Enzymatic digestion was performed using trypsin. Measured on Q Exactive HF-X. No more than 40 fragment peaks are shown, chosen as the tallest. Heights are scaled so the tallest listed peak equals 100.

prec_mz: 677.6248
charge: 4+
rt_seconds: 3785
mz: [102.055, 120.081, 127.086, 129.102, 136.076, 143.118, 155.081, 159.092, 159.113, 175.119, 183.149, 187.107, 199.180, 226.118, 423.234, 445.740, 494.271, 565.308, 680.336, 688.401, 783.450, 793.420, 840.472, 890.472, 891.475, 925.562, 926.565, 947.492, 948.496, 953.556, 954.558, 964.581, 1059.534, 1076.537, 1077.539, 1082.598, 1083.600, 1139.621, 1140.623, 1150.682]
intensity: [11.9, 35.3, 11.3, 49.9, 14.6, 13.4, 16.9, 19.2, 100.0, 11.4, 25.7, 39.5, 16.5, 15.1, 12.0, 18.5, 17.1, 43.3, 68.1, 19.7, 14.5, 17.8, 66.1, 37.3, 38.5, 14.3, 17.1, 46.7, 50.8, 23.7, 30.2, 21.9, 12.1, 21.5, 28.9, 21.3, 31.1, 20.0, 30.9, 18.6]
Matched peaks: 964.581 (y8), 1150.682 (y10 +SV), 688.401 (y12++ +PQ), 187.107 (b2 +SV), 129.102 (y1-H2O), 159.113 (a2), 102.055 (imm. E), 120.081 (imm. F), 136.076 (imm. Y)
Candidate sequences:
1) SVLLMKPEAEFSPQSVYNLLSVKK: 60%
Neutral mass: 2706.470 Da